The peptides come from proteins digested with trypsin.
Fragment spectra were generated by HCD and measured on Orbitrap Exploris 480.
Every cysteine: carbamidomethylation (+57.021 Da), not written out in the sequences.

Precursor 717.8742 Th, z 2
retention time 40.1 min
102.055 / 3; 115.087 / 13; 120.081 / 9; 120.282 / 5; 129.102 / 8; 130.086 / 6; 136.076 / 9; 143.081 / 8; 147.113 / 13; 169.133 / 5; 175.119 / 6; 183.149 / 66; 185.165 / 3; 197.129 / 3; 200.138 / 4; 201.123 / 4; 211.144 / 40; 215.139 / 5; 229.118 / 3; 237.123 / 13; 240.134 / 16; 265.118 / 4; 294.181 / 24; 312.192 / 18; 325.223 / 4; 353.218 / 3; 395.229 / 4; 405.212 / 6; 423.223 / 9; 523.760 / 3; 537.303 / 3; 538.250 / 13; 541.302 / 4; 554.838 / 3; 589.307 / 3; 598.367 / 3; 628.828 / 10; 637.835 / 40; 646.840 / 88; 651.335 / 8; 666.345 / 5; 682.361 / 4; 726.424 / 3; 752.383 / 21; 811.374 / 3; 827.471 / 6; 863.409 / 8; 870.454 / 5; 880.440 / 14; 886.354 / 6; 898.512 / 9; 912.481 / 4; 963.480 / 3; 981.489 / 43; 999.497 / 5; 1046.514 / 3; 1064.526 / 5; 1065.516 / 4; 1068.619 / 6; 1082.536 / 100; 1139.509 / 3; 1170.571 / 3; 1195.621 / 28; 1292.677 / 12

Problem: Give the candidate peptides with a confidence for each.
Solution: AAPLTTQTIDEFK
Certainty: 99%
Not ruled out: none in contention

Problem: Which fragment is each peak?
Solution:
- Imm-E, 102.055
- a2, 115.087
- Imm-F, 120.081
- y1-H2O, 129.102
- y1-NH3, 130.086
- b2, 143.081
- y1, 147.113
- int. PL-CO, 183.149
- int. LT-H2O, 197.129
- int. ID-CO, 201.123
- int. PL, 211.144
- int. LT, 215.139
- int. ID, 229.118
- b3, 240.134
- y2, 294.181
- int. PLT, 312.192
- a4, 325.223
- b4, 353.218
- y3-H2O, 405.212
- y3, 423.223
- b6-H2O, 537.303
- y4, 538.250
- int. PLTTQ, 541.302
- y10-H2O++, 589.307
- y11-H2O++, 637.835
- y11++, 646.840
- y5, 651.335
- b7-NH3, 666.345
- y12++, 682.361
- y6, 752.383
- y7-NH3, 863.409
- y7, 880.440
- y8-H2O, 963.480
- y8, 981.489
- y9-H2O, 1064.526
- y9-NH3, 1065.516
- y9, 1082.536
- y10, 1195.621
- y11, 1292.677

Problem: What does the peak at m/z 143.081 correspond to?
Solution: m/z 143.081 is assigned as b2, that is, the first 2 residues (AA), charge 1+.

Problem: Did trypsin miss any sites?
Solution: Zero.